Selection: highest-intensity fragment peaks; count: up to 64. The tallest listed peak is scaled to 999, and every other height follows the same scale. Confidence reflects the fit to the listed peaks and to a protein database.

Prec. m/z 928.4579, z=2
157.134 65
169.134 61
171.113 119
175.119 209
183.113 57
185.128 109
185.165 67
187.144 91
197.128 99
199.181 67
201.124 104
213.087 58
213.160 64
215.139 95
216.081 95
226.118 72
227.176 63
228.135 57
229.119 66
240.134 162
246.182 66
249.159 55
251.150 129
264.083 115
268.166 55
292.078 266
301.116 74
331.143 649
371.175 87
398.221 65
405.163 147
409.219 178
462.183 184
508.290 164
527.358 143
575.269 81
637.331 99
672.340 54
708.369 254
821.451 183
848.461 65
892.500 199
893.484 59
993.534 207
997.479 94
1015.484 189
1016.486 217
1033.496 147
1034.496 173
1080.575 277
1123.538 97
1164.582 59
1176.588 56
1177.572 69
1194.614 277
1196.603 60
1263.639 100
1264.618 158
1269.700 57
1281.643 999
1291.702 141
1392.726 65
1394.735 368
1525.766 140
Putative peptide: AVC(+57.02)MISNSTAIAEVFSR
Conf.: confident
Alternatives: n/a
Modified residues: carbamidomethylation on C3
Elemental formula: C78H130N22O26S2
Precursor error: +2.4 ppm
Explained intensity: 62%
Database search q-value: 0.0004
Precursor neutral mass: 1854.901 Da
Marked peaks: 175.119 (y1), 409.219 (y3), 508.290 (y4), 637.331 (y5), 708.369 (y6), 821.451 (y7), 993.534 (y9), 1080.575 (y10), 1194.614 (y11), 1281.643 (y12), 1394.735 (y13), 1525.766 (y14), 171.113 (b2), 331.143 (b3), 462.183 (b4), 575.269 (b5), 1177.572 (y11-NH3), 1263.639 (y12-H2O), 1264.618 (y12-NH3), 157.134 (internal AI-CO), 183.113 (internal IS-H2O), 185.128 (internal AI), 201.124 (internal IS), 229.119 (internal EV), 264.083 (internal C(+57.02)M-CO), 292.078 (internal C(+57.02)M), 405.163 (internal C(+57.02)MI)

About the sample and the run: The protein sample was treated with trypsin for digestion. Acquisition was done on Q Exactive.